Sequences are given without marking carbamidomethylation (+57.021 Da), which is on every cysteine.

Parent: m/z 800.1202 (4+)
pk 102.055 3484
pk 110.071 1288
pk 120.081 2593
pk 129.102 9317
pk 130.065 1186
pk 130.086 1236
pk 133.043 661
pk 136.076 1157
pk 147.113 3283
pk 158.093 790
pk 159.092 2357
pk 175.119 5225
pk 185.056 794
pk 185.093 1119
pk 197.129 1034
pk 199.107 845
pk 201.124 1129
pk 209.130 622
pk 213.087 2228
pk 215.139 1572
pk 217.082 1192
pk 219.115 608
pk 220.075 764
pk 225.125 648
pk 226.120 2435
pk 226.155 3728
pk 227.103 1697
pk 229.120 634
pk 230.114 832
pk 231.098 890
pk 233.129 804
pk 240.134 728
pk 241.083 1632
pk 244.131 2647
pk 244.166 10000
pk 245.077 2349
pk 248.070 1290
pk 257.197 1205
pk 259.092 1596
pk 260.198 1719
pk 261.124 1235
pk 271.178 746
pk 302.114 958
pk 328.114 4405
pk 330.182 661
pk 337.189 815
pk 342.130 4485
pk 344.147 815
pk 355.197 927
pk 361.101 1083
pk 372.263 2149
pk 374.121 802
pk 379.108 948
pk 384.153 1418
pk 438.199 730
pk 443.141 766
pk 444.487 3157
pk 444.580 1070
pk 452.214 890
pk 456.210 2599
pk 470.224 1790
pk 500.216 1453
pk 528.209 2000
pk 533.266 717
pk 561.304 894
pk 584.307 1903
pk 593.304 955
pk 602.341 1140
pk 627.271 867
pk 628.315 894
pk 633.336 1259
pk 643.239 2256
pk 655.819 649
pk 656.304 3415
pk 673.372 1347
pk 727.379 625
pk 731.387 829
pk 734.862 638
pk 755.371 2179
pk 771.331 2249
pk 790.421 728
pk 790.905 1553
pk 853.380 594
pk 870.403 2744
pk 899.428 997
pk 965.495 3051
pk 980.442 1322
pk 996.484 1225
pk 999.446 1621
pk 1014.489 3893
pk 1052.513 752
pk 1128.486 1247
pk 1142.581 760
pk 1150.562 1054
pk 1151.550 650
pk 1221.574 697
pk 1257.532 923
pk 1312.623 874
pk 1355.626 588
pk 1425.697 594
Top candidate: KPEDWVDEEEIDDPDDKKPEDWDKPK
Conf.: 99%
Mods: none | Formula: C140H205N33O53 | Monoisotopic mass: 3196.4360 Da | Intensity explained: 55% | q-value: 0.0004
Peak labels:
- 244.166: y2+
- 129.102: y1-H2O+
- 342.130: internal-PED
- 328.114: internal-DDP
- 1014.489: y8+
- 226.155: b2+
- 102.055: immonium E
- 656.304: b5+
- 147.113: y1+
- 870.403: b7+
- 456.210: internal-PDDK
- 159.092: immonium W
- 643.239: internal-PEDWD
- 771.331: internal-PEDWDK
- 755.371: b6+
- 372.263: y3+
- 528.209: internal-PEDW
- 584.307: internal-PDDKK
- 470.224: b4+
- 227.103: b4-NH3++
- 999.446: b8+
- 500.216: b8++
- 673.372: y5+
- 1128.486: b9+
- 130.086: y1-NH3+
- 996.484: y8-H2O+
- 899.428: y7-H2O+
- 355.197: b3+
- 1257.532: b10+
- 452.214: b4-H2O+
- 337.189: y5++
- 344.147: internal-VDE
- 374.121: internal-DEE
- 443.141: internal-DDPD
- 1142.581: y9+
- 533.266: y13+++
- 225.125: y5+++
- 727.379: a6+
- 209.130: b2-NH3+
- 853.380: b7-NH3+
- 1355.626: y22-H2O++

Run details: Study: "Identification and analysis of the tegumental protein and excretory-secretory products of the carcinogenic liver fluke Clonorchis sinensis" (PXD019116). The study's record names Rattus norvegicus and Clonorchis sinensis. Sample conditions: time: adult stage. Peptides were generated by digestion with trypsin. Analysis was carried out on LTQ Orbitrap Elite.